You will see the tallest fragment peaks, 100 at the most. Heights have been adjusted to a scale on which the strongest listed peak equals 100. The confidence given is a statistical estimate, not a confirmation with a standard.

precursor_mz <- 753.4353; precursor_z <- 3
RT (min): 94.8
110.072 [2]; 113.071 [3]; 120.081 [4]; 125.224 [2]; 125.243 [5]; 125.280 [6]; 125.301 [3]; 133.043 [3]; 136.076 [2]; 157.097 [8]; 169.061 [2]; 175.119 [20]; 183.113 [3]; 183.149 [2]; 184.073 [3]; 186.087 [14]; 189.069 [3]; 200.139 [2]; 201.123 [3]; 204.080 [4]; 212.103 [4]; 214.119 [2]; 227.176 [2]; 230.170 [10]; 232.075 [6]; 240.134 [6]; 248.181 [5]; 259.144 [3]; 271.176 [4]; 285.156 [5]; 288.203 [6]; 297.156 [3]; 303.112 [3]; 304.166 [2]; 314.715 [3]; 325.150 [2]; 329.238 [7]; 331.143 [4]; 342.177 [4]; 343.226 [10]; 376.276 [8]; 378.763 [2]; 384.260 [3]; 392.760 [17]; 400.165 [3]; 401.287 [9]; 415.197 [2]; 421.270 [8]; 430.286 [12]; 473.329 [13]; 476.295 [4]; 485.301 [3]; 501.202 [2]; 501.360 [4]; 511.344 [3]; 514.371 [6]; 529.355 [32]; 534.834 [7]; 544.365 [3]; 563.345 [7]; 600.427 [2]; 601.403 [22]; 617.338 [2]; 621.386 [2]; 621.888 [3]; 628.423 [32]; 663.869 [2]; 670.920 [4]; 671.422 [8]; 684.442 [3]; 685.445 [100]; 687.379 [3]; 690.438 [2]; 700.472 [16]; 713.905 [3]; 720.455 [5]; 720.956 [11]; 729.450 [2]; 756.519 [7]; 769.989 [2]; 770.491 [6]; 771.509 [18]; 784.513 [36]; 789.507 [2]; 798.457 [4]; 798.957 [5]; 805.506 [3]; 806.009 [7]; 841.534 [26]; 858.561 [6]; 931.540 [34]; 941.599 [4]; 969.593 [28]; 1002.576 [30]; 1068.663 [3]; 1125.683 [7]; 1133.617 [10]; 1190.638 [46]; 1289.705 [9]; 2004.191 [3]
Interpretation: (tmt)-VTVVGVGQVGMAC(cam)AVSILLR
Posterior probability: 99%
Mods: a TMT 6/10/11-plex tag on the N-terminus and carbamidomethylation on C13; Chemical formula: C96[13C]4H177N26[15N]O27S2; Calculated mass: 2257.2853 Da; Matched intensity: 72%; Bonds covered: 19 of 19; Protein match: L-lactate dehydrogenase (ldhbb, A0A8C5BD73); Position in protein: 47-66; Neutral mass: 2257.284 Da; Order not shown by the fragments: none
What each peak is: 175.12 [y1], 288.20 [y2], 401.29 [y3], 514.37 [y4], 601.40 [y5], 700.47 [y6], 771.51 [y7], 931.54 [y8], 1002.58 [y9], 1133.62 [y10], 1190.64 [y11], 1289.71 [y12], 329.24 [b1], 430.29 [b2], 529.36 [b3], 628.42 [b4], 685.45 [b5], 784.51 [b6], 841.53 [b7], 969.59 [b8], 1068.66 [b9], 1125.68 [b10], 271.18 [y2-NH3], 384.26 [y3-NH3], 511.34 [b3-H2O], 501.36 [a3], 600.43 [a4], 756.52 [a6], 941.60 [a8], 157.10 [int. VG], 183.11 [int. TV-H2O], 186.09 [int. GQ], 189.07 [int. GM], 201.12 [int. TV], 204.08 [int. AC(cam)-CO], 214.12 [int. GVG], 227.18 [int. IL], 232.08 [int. AC(cam)], 285.16 [int. VGQ], 303.11 [int. AC(cam)A], 331.14 [int. C(cam)AV], 342.18 [int. GVGQ], 133.04 [immonium C(cam)], 230.17 [whole tag]

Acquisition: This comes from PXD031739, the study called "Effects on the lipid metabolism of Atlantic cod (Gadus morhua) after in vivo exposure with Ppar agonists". Sampled organism(s): Gadus morhua. The sample: material: liver. Proteolytic enzyme: trypsin. Instrument: Q Exactive, HCD.